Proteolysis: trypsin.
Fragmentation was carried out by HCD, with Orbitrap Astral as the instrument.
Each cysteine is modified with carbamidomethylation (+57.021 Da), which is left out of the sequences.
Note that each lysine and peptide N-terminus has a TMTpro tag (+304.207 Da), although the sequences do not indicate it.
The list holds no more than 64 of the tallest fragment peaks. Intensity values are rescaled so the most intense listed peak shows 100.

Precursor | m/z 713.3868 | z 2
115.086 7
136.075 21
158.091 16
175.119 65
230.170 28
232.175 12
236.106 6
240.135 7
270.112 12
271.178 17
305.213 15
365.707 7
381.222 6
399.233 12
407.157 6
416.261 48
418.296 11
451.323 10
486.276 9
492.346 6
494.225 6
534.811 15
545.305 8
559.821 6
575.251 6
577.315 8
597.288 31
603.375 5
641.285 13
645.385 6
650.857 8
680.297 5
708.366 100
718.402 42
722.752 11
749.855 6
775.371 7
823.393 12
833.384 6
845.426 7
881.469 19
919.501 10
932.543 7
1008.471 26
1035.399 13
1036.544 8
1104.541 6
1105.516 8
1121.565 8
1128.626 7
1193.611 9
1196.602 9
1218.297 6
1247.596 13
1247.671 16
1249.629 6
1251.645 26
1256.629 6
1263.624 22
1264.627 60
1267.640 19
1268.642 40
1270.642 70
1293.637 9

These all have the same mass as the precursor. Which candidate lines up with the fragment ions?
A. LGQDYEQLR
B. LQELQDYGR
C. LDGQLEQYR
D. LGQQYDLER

Option A. In terms of matched b and y ions, the counts are 11 for A, 4 for B, 6 for C and 6 for D.

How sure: firm
Ions assigned:
136.075,immonium Y
158.091,y1-NH3
175.119,y1
271.178,y2-NH3
305.213,tag ion
399.233,y3-NH3
407.157,int QDY
416.261,y3
418.296,b1
545.305,y4
603.375,b3
708.366,y5
718.402,b4
823.393,y6
881.469,b5
1008.471,y8
1251.645,b8